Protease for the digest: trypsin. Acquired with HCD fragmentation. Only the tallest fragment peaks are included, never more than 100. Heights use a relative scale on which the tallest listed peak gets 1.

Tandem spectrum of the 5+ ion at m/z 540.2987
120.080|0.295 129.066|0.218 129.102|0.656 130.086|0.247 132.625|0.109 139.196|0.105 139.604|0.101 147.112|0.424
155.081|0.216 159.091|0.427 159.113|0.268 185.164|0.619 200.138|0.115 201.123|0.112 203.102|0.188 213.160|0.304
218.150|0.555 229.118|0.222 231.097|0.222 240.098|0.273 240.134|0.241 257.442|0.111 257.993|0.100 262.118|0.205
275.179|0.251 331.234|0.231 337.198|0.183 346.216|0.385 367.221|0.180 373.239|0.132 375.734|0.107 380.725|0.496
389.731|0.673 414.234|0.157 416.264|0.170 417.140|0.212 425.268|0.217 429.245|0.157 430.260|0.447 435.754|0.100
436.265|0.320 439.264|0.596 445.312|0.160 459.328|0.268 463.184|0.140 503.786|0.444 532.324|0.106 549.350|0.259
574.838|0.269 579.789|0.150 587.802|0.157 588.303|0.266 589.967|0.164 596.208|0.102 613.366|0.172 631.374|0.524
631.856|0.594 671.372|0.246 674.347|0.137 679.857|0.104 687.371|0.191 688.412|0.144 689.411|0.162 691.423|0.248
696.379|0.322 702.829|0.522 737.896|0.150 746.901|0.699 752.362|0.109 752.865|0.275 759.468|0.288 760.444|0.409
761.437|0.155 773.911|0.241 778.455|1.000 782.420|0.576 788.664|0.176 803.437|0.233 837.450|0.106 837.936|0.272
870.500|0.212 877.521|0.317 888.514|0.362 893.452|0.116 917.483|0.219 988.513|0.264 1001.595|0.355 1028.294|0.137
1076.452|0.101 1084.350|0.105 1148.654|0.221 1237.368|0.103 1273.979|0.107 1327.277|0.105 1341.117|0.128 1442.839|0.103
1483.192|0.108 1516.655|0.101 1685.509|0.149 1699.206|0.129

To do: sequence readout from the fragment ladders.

The precursor is at m/z 540.2987, its charge is 5+, and its neutral mass is 2696.457 Da.

The y series goes from the C-terminus, and its starting value is water plus a proton (19.018):
y1 147.112: +128.094 = K
y2 218.150: +71.038 = A
y3 331.234: +113.084 = L/I
y4 459.328: +128.094 = K
y6 631.374: +172.046 = perhaps D + G (order unknown)
y7 759.468: +128.094 = K
y8 888.514: +129.046 = E
y9 1001.595: +113.081 = L/I
y10 1148.654: +147.059 = F
What is left from the last y ion to MH+: 1548.81 = an open gap

b series read N-terminus first; origin at a proton (1.007):
b2 200.138: +199.131 = perhaps A + K (order unknown)
b3 337.198: +137.060 = H
b4 436.265: +99.067 = V
b5 549.350: +113.085 = L/I
b7 691.423: +142.073 = a gap consistent with A + A
b8 778.455: +87.032 = S
b9 877.521: +99.066 = V

From b 877.521, y 1148.654 and the neutral mass: 672.30 = an open gap

So far the sequence reads <gap 199.131>HVL<gap 142.073>SV<gap 672.30>FLEK<gap 172.046>KLAK, with masses in place of the unread parts. Mass does not tell L from I, so L stands for either.

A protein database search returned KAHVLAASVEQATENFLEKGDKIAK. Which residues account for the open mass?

KA accounts for the 199.131 gap (calc. 199.132).
AA accounts for the 142.073 gap (calc. 142.074).
EQATEN accounts for the 672.30 gap (calc. 672.271).
GD accounts for the 172.046 gap (calc. 172.048).
Peptide mass: 2696.450 Da (calculated).

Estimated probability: 0.99
Annotation:
m/z 120.080: imm F
m/z 129.102: y1-H2O+
m/z 130.086: y1-NH3+
m/z 147.112: y1+
m/z 185.164: internal VL-CO
m/z 200.138: b2+
m/z 201.123: y2-NH3+
m/z 203.102: internal TE-CO
m/z 213.160: internal VL
m/z 218.150: y2+
m/z 229.118: internal VE
m/z 231.097: internal TE
m/z 262.118: internal NF
m/z 275.179: b5++
m/z 331.234: y3+
m/z 337.198: b3+
m/z 346.216: b7++
m/z 380.725: b8-H2O++
m/z 389.731: b8++
m/z 414.234: internal GDKI
m/z 429.245: internal KGDK
m/z 430.260: b9-H2O++
m/z 435.754: y8-H2O++
m/z 436.265: b4+
m/z 439.264: b9++
m/z 459.328: y4+
m/z 503.786: b10++
m/z 532.324: b5-NH3+
m/z 549.350: b5+
m/z 574.838: y10++
m/z 613.366: y6-H2O+
m/z 631.374: y6+
m/z 631.856: y11++
m/z 687.371: y12-H2O++
m/z 691.423: b7+
m/z 696.379: y12++
m/z 737.896: y13-H2O++
m/z 746.901: y13++
m/z 759.468: y7+
m/z 760.444: b8-H2O+
m/z 773.911: y14-NH3++
m/z 778.455: b8+
m/z 782.420: y14++
m/z 837.450: y15-H2O++
m/z 837.936: y15-NH3++
m/z 870.500: y8-H2O+
m/z 877.521: b9+
m/z 888.514: y8+
m/z 1001.595: y9+
m/z 1148.654: y10+